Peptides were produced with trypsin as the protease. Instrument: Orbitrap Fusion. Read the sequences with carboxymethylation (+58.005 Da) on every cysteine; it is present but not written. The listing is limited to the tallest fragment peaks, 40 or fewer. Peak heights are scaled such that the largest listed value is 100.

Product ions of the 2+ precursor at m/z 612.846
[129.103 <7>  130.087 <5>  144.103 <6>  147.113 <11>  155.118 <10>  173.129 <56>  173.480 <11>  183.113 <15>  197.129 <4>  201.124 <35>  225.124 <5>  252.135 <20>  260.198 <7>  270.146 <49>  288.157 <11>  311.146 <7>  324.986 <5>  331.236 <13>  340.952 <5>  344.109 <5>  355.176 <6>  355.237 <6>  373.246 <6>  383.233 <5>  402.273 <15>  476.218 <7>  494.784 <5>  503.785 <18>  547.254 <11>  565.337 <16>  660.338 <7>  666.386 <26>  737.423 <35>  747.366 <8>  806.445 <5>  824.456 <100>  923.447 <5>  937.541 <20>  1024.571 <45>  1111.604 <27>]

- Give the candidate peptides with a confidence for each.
  LSSLSATYAALK
Confidence: 0.99
Competing matches: none in contention

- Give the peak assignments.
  {"y1-H2O": 129.103, "y1-NH3": 130.087, "y1": 147.113, "a2": 173.129, "b2-H2O": 183.113, "b2": 201.124, "y2": 260.198, "b3-H2O": 270.146, "b3": 288.157, "y3": 331.236, "b4-H2O": 383.233, "y4": 402.273, "y10-H2O++": 503.785, "y5": 565.337, "y6": 666.386, "y7": 737.423, "y8-H2O": 806.445, "y8": 824.456, "y9": 937.541, "y10": 1024.571, "y11": 1111.604}

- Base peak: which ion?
  The ion observed at m/z 824.456 is y8. It represents the last 8 residues (SATYAALK), charge 1+.

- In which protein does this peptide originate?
  Paramyosin (MEDL_24660, A0A8S3RM96), residues 287 to 298.

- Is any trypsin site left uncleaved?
  No.

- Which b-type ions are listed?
  b2 and b3.